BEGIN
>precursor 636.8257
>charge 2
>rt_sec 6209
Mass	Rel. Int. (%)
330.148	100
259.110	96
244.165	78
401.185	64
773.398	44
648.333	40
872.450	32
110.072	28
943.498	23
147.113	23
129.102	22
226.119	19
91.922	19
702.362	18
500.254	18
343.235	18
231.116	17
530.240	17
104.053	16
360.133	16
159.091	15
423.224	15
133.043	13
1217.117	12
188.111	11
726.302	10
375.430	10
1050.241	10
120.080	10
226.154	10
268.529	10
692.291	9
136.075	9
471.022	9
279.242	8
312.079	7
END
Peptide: (fo)-MVAAVAC(cam)AQVPK (probable)
PTMs: formylation on the N-terminus and carbamidomethylation on C7; Chemical formula: C54H93N15O16S2; Monoisotopic mass: 1271.6366 Da; Mass error: +0.2 ppm; Intensity explained: 66%; Backbone bonds with an ion: 8 of 11; Protein: Methylcrotonoyl-CoA carboxylase beta chain, mitochondrial (MCCC2, Q9HCC0)
Assignments: y1 +K (147.113), y2 +P (244.165), y3 +V (343.235), y6 +C(cam)AQ (702.362), y7 +A (773.398), y9 +AV (943.498), b2 +(fo)-MV (259.110), b3 +A (330.148), b4 +A (401.185), b5 +V (500.254), y1-H2O (129.102), y2-H2O (226.154), a2 (231.116), int. C(cam)AQ (360.133), Imm-M (104.053), Imm-C(cam) (133.043)

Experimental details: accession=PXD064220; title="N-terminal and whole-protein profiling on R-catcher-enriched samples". The sample is from Homo sapiens. Recorded for this sample: material: cell line lysate, R-catcher-enriched proteins; treatment: R-catcher pull-down (N-terminal arginylation binder); extract: whole-protein tryptic digest, high-pH RPLC fractionated; fraction: high-pH fraction 06. Digestion: trypsin. MS/MS on Q Exactive, fragmentation by HCD.